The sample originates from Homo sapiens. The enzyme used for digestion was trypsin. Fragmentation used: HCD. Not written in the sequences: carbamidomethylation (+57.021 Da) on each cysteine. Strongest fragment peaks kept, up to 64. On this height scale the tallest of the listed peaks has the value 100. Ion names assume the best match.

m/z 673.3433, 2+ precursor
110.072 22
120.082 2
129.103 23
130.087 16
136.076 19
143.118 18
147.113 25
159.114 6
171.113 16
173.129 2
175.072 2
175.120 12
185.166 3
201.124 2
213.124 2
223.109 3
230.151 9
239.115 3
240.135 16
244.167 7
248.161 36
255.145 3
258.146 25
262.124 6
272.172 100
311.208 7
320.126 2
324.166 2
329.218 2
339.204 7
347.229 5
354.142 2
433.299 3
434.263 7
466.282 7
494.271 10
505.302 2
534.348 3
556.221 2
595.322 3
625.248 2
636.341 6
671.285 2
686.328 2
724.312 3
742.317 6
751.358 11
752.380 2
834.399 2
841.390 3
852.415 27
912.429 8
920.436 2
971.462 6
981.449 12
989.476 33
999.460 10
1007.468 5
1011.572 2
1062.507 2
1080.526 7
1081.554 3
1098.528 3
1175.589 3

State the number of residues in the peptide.
13 residues.

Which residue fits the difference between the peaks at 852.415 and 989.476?
The residue matching the gap of 137.061 is histidine (H), residue mass 137.059.

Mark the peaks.
147.113 y1; 248.161 y2; 347.229 y3; 434.263 y4; 505.302 y5; 636.341 y6; 852.415 y8; 989.476 y9; 171.113 b2; 258.146 b3; 494.271 b5; 595.322 b6; 841.390 b8; 912.429 b9; 999.460 b10; 1098.528 b11; 129.103 y1-H2O; 130.087 y1-NH3; 329.218 y3-H2O; 834.399 y8-H2O; 971.462 y9-H2O; 240.135 b3-H2O; 339.204 b4-H2O; 981.449 b10-H2O; 1080.526 b11-H2O; 143.118 a2; 230.151 a3; 466.282 a5; 173.129 int(LS-CO); 201.124 int(LS); 239.115 int(HT); 324.166 int(SVH); 354.142 int(HTD); 110.072 immonium H

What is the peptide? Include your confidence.
GLSVHTDMASVTK, confident

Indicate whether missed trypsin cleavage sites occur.
It has none.

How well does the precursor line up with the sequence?
m/z (calc) = 673.3427; error = +1.0 ppm.

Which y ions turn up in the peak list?
y1, y2, y3, y4, y5, y6, y8 and y9.

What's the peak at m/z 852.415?
The peak at m/z 852.415 is the ion y8, which here means the last 8 residues (TDMASVTK), charge 1+.